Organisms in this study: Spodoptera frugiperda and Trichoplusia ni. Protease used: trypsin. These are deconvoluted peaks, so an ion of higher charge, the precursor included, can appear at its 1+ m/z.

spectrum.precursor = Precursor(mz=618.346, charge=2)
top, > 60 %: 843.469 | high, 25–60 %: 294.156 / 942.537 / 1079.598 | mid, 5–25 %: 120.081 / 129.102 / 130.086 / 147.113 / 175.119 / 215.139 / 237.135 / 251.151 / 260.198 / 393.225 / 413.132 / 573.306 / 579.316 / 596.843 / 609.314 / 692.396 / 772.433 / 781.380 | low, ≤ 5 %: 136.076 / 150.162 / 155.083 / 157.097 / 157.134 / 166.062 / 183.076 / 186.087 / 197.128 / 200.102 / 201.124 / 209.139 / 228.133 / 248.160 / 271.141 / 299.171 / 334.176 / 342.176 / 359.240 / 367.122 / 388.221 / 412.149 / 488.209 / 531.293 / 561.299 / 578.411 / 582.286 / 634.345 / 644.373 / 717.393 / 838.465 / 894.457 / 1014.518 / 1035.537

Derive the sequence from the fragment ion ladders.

Charge 2+ and m/z 618.346 put the neutral mass of the precursor at 1234.677 Da.

y series from the C-terminal end, starting value H2O + H+ (19.018):
y1 175.119: +156.101 = R
y3 359.240: +184.121 = a gap that may be A + L/I (this step gives no order)
y5 531.293: +172.053 = a gap that may be D + G (this step gives no order)
y6 644.373: +113.080 = L/I
y7 772.433: +128.060 = Q
y8 843.469: +71.036 = A
y9 942.537: +99.068 = V
y10 1079.598: +137.061 = H
Remainder from the last y ion to MH+: 156.09 = a gap that may be R, or G + V (this step gives no order)

b series from the N-terminal end, starting value H+ (1.007):
b? 157.097: +156.090 = a gap that may be R, or G + V (this step gives no order)
b? 294.156: +137.059 = H
b? 393.225: +99.069 = V

Together the steps give [156.090]HVAQL[172.053][184.121]R, with each open stretch written as its mass. L = Leu or Ile.

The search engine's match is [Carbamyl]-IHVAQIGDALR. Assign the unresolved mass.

Gap 156.090 -> [Carbamyl]-I (156.090)
Gap 172.053 -> GD (172.048)
Gap 184.121 -> AL (184.121)
The peptide's calculated mass is 1234.678 Da.

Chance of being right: 0.85
Interpreted peaks: 843.469 is y8 | 942.537 is y9 | 294.156 is b2 | 1079.598 is y10 | 129.102 is a1 | 237.135 is HV internal | 175.119 is y1 | 772.433 is y7 | 393.225 is b3 | 644.373 is y6 | 531.293 is y5 | 299.171 is VAQ internal | 209.139 is HV-CO internal | 157.097 is b1 | 359.240 is y3 | 200.102 is AQ internal